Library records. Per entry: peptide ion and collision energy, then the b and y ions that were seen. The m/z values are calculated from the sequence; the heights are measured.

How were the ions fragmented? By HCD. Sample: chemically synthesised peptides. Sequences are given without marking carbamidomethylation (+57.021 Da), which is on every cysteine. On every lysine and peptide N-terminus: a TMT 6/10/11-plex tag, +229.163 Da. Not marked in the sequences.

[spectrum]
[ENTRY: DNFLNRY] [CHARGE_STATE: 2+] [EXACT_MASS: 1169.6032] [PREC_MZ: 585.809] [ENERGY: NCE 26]
M/Z intensity Annotation
182.081 140 y1
338.182 50 y2
345.197 440 b1
452.225 30 y3
459.240 150 b2
495.272 1000 b6 2+
565.309 90 y4
606.308 530 b3
712.378 100 y5
719.393 510 b4
826.421 780 y6
833.435 300 b5

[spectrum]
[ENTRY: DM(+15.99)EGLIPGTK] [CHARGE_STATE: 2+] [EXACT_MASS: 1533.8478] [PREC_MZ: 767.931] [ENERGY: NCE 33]
M/Z intensity Annotation
345.197 130 b1
376.276 120 y1
477.323 30 y2
492.233 10 b2
534.345 40 y3
621.275 30 b3
631.398 1000 y4
678.297 30 b4
744.482 120 y5
791.381 140 b5
857.566 10 y6
904.465 180 b6
914.587 60 y7
1043.630 30 y8

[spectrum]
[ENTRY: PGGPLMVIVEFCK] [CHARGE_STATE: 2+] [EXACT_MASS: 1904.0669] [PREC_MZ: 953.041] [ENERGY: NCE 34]
M/Z intensity Annotation
376.276 1000 y1
384.244 231 b2
441.266 461 b3
536.306 308 y2
651.403 231 b5
683.375 385 y3
782.443 461 b6
812.417 308 y4
881.512 385 b7
911.486 308 y5
994.596 308 b8
1024.570 308 y6
1093.664 154 b9
1123.638 154 y7
1222.707 154 b10
1254.679 154 y8
1464.816 77 y10